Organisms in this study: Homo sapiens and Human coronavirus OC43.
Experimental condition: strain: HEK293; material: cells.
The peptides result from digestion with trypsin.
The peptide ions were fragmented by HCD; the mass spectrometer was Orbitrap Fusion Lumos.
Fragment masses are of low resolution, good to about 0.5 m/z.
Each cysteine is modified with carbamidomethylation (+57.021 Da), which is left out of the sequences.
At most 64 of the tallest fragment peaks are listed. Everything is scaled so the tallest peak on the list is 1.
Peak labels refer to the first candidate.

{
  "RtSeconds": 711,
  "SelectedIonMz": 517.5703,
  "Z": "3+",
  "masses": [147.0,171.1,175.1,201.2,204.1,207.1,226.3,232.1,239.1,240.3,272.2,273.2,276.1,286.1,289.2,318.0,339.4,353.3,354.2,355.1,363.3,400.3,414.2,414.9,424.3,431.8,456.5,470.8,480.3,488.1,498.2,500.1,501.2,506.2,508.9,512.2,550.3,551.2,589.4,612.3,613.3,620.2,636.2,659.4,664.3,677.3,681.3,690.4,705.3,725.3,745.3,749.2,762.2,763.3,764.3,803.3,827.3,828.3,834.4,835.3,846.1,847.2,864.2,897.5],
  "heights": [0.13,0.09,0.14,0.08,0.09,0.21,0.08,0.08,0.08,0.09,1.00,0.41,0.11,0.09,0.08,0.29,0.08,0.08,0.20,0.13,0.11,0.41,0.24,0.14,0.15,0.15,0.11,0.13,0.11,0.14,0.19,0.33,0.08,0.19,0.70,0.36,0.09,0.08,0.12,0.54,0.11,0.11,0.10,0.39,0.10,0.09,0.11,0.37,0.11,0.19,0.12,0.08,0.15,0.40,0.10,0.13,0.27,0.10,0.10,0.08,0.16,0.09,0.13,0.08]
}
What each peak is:
147.0  y(1)+
620.2  y(5)+
749.2  y(6)+
480.3  b(3)+
289.2  b(4)++
705.3  b(6)+
353.3  b(6)++
276.1  b(2)-H2O+
488.1  y(9)++ or y(4)-NH3+
Suggested sequence: RHWPGAPEDQDDK
Confidence in the match: strong
Other candidates: none found
Elemental formula: C66H95N21O23 | Theoretical neutral mass: 1549.6910 Da | Precursor mass error: -1.2 ppm | Bonds covered: 6 of 12 | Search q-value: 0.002 | Protein match: Extracellular sulfatase Sulf-2 (SULF2, Q8IWU5) | Location: 565-577 | Measured neutral mass: 1549.689 Da | Residues whose order the peaks leave open: R1-W3, G5-A6, D9-D12